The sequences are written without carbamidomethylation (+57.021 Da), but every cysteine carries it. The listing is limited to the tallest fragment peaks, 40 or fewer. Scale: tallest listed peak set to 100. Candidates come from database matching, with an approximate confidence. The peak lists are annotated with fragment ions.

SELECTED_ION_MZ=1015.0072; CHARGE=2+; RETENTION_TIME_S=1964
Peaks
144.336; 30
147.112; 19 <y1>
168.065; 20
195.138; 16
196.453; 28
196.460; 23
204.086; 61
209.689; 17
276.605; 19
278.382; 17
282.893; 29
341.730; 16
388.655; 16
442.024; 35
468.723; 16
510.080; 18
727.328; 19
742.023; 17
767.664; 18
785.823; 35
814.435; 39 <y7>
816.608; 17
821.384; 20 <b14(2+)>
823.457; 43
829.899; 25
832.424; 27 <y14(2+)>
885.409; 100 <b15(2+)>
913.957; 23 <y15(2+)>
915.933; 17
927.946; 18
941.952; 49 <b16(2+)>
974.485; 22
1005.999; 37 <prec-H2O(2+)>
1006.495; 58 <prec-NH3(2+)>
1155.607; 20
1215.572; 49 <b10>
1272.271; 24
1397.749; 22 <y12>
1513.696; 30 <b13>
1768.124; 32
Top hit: TTYHEGLRQEPSNQQLK
P(correct): 99%
Alternative assignments: n/a
Mass error: -1.3 ppm; Bond coverage: 8 of 16; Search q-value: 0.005; Stretches of unproven order: H4-E5, G6-E10, P11-N13

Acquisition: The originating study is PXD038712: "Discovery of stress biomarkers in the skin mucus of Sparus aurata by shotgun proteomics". Material from Sparus aurata was analysed. Sample details: material: skin mucus; treatment: hypoxia. The proteins had been digested by trypsin. Analysis was carried out on Q Exactive.